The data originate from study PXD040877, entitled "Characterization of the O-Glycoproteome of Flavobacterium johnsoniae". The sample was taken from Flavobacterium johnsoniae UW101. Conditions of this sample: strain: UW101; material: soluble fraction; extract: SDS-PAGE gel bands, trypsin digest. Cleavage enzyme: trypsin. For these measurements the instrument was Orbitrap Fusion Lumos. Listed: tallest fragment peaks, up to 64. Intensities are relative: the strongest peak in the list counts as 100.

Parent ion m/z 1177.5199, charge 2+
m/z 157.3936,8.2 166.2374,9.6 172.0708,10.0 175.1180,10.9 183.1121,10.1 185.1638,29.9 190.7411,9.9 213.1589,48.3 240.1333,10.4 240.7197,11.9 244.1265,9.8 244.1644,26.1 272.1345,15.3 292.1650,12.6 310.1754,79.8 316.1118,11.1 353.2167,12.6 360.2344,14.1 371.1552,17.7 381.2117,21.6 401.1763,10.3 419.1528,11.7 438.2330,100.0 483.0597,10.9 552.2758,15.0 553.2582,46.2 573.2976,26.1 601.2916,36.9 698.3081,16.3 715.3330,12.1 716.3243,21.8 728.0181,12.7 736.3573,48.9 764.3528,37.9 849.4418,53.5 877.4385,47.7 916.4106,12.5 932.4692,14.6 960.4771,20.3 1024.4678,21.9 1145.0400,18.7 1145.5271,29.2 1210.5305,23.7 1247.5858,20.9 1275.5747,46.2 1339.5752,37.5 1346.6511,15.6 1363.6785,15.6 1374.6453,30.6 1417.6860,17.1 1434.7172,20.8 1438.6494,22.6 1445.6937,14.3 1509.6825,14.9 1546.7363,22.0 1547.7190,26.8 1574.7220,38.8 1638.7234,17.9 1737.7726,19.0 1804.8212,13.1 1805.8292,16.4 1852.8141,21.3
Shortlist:
  RDESIYLM(+15.99)GEEVAEYN(+0.98)GAYK (confidence 98%)
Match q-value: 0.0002; Taxon: Flavobacterium johnsoniae; Neutral mass: 2353.025 Da; Order not shown by the fragments: R1-D2, S4-I5, G9-E10, Y19-K20
Ion assignments: b2 (272.1345); y2-H2O (292.1650); y2 (310.1754); int(GEE) (316.1118); y3 (381.2117); b3 (401.1763); y4 (438.2330); y5 (553.2582); a5 (573.2976); b5 (601.2916); y6 (716.3243); a6 (736.3573); b6 (764.3528); a7 (849.4418); b7 (877.4385); y8 (916.4106); b8-CH4SO (960.4771); b8 (1024.4678); precursor-CH4SO(2+) (1145.5271); b10 (1210.5305); b11-CH4SO (1275.5747); b11 (1339.5752); b12-CH4SO (1374.6453); b12 (1438.6494); b13-CH4SO (1445.6937); b13 (1509.6825); b14-CH4SO (1574.7220); b14 (1638.7234); b16-CH4SO (1852.8141)